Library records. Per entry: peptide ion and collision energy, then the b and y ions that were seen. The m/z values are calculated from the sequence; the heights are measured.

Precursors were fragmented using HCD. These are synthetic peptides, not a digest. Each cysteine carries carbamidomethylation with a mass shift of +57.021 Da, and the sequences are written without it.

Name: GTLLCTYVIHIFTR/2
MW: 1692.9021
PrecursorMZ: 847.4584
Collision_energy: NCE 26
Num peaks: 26
175.12 89 y1
272.16 338 b3
276.17 49 y2
385.24 220 b4
423.24 318 y3
536.32 194 y4
545.28 68 b5
646.32 55 b6
655.34 347 y10++
673.38 565 y5
711.88 525 y11++
760.40 64 b13++
768.42 301 y12++
786.46 443 y6
809.39 40 b7
818.95 52 y13++
885.53 456 y7
908.45 91 b8
1021.54 66 b9
1048.59 449 y8
1149.64 570 y9
1158.60 115 b10
1271.68 148 b11
1309.67 999 y10
1422.76 151 y11
1519.80 40 b13

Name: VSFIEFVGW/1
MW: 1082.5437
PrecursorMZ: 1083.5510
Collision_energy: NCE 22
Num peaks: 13
205.10 10 y1
262.12 58 y2
334.18 48 b3
361.19 30 y3
447.26 95 b4
508.26 142 y4
576.30 199 b5
637.30 112 y5
723.37 999 b6
750.38 45 y6
822.44 847 b7
879.46 384 b8
897.45 32 y7

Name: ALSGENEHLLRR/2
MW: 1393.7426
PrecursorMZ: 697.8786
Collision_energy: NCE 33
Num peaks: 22
175.12 999 y1
185.13 354 b2
272.16 62 b3
331.22 101 y2
412.25 100 y6++
444.30 40 y3
469.27 633 y7++
533.79 75 y8++
557.39 63 y4
562.30 217 y9++
572.27 49 b6
610.82 64 b11++
662.36 74 y11++
694.45 434 y5
701.31 163 b7
823.49 41 y6
838.37 142 b8
937.53 52 y7
951.45 153 b9
1064.54 95 b10
1123.60 46 y9
1220.64 493 b11

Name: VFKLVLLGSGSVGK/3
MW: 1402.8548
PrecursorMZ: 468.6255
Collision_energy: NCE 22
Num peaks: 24
147.11 7 y1
204.13 34 y2
247.14 41 b2
267.65 59 y6++
296.16 78 y7++
350.74 112 b6++
352.70 139 y8++
375.24 9 b3
390.23 25 y4
407.28 101 b7++
409.24 23 y9++
435.79 9 b8++
447.26 135 y5
488.32 31 b4
534.29 180 y6
579.37 130 y12++
587.39 125 b5
591.31 999 y7
652.90 114 y13++
700.48 556 b6
704.39 228 y8
813.56 55 b7
817.48 10 y9
870.58 22 b8

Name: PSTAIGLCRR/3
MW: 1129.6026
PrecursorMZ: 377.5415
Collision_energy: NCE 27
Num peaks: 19
175.12 37 y1
185.09 34 b2
246.13 2 y3++
286.14 3 b3
302.67 2 y4++
331.18 18 y5++
331.22 3 y2
357.18 6 b4
387.72 42 y6++
423.24 82 y7++
470.26 2 b5
473.77 304 y8++
478.75 10 b9++
491.25 7 y3
517.28 999 y9++
527.28 3 b6
604.33 2 y4
661.36 12 y5
774.44 3 y6

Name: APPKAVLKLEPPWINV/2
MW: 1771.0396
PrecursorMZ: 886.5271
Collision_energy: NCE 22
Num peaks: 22
169.10 102 b2
232.13 42 y2
345.21 39 y3
394.24 32 b4
465.28 71 b5
564.35 95 b6
628.35 62 y5
677.43 84 b7
714.42 227 b13++
725.40 980 y6
770.97 999 b14++
802.48 144 y14++
827.99 366 b15++
851.01 131 y15++
918.61 107 b9
967.52 61 y8
1047.66 875 b10
1095.62 81 y9
1208.70 43 y10
1307.77 45 y11
1378.81 50 y12
1603.96 40 y14

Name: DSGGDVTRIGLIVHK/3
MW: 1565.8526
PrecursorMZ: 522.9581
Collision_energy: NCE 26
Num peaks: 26
147.11 14 y1
192.12 3 y3++
203.07 157 b2
260.09 7 b3
284.17 22 y2
317.11 17 b4
333.72 7 y6++
383.24 18 y3
394.68 7 b8++
432.14 13 b5
451.22 3 b9++
468.31 14 y8++
479.73 2 b10++
496.32 13 y4
518.83 87 y9++
531.20 3 b6
568.37 99 y10++
609.41 6 y5
625.88 86 y11++
654.39 222 y12++
666.43 24 y6
682.90 999 y13++
710.88 6 b14++
726.42 37 y14++
779.51 6 y7
788.35 6 b8

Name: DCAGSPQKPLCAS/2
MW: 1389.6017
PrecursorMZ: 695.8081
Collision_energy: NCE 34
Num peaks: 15
106.05 247 y1
177.09 103 y2
276.06 999 b2
337.12 321 y3
347.10 425 b3
404.12 194 b4
450.73 92 y8++
491.16 230 b5
547.25 806 y5
675.35 418 y6
900.46 896 y8
987.49 179 y9
1044.51 216 y10
1054.50 103 b10
1115.55 190 y11

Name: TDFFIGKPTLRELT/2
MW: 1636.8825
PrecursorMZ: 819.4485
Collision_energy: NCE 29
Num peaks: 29
120.07 7 y1
217.08 146 b2
364.15 760 b3
415.24 15 y7++
479.29 26 y8++
507.80 33 y9++
511.22 411 b4
518.29 40 y4
564.34 81 y10++
624.30 101 b5
631.38 24 y5
637.88 114 y11++
638.86 26 b11++
681.32 30 b6
703.38 69 b12++
711.41 268 y12++
732.43 27 y6
759.92 138 b13++
768.92 59 y13++
809.42 17 b7
829.48 999 y7
906.47 8 b8
957.57 121 y8
1014.59 755 y9
1120.60 6 b10
1127.68 230 y10
1274.75 64 y11
1405.75 4 b12
1421.82 15 y12

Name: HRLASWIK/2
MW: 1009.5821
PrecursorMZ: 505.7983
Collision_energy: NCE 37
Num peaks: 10
147.11 765 y1
239.65 34 b4++
260.20 147 y2
283.16 61 b5++
294.17 106 b2
376.20 232 b6++
478.29 111 b4
565.32 334 b5
751.40 999 b6
864.48 137 b7

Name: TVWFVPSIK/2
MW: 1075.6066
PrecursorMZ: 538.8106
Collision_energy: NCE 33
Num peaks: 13
147.11 55 y1
201.12 217 b2
260.20 60 y2
347.23 42 y3
387.20 44 b3
438.75 42 y7++
444.28 999 y4
534.27 12 b4
543.35 291 y5
690.42 410 y6
730.39 23 b6
876.50 624 y7
975.57 9 y8

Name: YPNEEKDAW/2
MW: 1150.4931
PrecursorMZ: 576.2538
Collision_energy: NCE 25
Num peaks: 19
205.10 187 y1
261.12 88 b2
276.13 47 y2
375.17 14 b3
391.16 9 y3
438.69 12 b7++
446.20 34 y7++
474.21 77 b8++
494.72 999 y8++
504.21 33 b4
519.26 37 y4
633.25 22 b5
648.30 77 y5
761.35 21 b6
777.34 68 y6
876.37 38 b7
891.38 255 y7
947.41 175 b8
988.44 135 y8

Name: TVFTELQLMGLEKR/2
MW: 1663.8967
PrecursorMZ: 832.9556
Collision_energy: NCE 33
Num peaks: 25
175.12 249 y1
201.12 739 b2
303.21 321 y2
348.19 190 b3
432.26 123 y3
449.24 98 b4
487.78 37 y8++
544.32 90 y9++
545.34 60 y4
578.28 85 b5
602.36 547 y5
608.84 63 y10++
659.36 170 y11++
691.37 60 b6
732.90 409 y12++
733.40 999 y6
782.43 37 y13++
819.42 39 b7
846.49 764 y7
932.51 50 b8
974.55 944 y8
1087.63 787 y9
1216.67 463 y10
1317.72 545 y11
1464.79 457 y12

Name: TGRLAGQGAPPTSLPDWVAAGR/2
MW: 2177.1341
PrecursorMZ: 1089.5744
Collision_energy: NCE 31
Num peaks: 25
175.12 148 y1
232.14 25 y2
303.18 34 y3
315.18 82 b3
374.21 55 y4
428.26 26 b4
499.30 30 b5
556.32 22 b6
659.36 999 y6
683.86 115 y13++
684.38 92 b7
812.44 212 b9
853.44 39 b17++
871.44 97 y8
902.97 38 b18++
1039.05 34 y21++
1071.56 97 y10
1172.61 23 y11
1194.62 38 b13
1307.71 100 b14
1366.71 220 y13
1437.75 39 y14
1494.77 42 y15
1519.79 545 b16
1863.97 30 y19